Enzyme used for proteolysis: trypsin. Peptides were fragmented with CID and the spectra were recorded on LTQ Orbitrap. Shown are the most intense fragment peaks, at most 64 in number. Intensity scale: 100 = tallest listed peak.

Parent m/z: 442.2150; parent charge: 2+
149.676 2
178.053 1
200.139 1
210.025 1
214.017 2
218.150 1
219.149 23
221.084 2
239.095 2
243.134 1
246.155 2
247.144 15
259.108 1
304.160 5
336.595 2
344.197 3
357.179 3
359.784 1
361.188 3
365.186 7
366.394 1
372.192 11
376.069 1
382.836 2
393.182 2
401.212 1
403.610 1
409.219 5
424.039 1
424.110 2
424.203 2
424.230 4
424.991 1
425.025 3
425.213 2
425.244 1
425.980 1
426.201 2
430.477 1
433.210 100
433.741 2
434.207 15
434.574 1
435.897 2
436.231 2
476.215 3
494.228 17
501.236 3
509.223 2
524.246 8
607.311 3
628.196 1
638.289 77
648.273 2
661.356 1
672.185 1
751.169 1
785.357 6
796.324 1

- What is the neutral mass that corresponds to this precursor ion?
  Neutral mass: 882.415 Da; formula: (m/z − 1.00728) × 2.

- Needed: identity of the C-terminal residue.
  It is lysine (K).

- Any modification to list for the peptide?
  Yes, list oxidation on M5.

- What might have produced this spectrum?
  EFIEM[+15.9949]AK (0.95)

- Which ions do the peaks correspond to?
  [(200.139, "y2-H2O"), (218.150, "y2"), (243.134, "IE internal"), (259.108, "b2-H2O"), (304.160, "y5 2+"), (365.186, "y3"), (372.192, "b3-H2O"), (433.210, "precursor-H2O 2+"), (476.215, "y4-H2O"), (494.228, "y4"), (501.236, "b4-H2O"), (607.311, "y5"), (648.273, "b5-H2O")]

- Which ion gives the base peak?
  The signal at m/z 433.210 is annotated precursor-H2O 2+: the whole peptide after loss of water.

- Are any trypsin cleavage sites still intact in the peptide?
  Zero missed sites.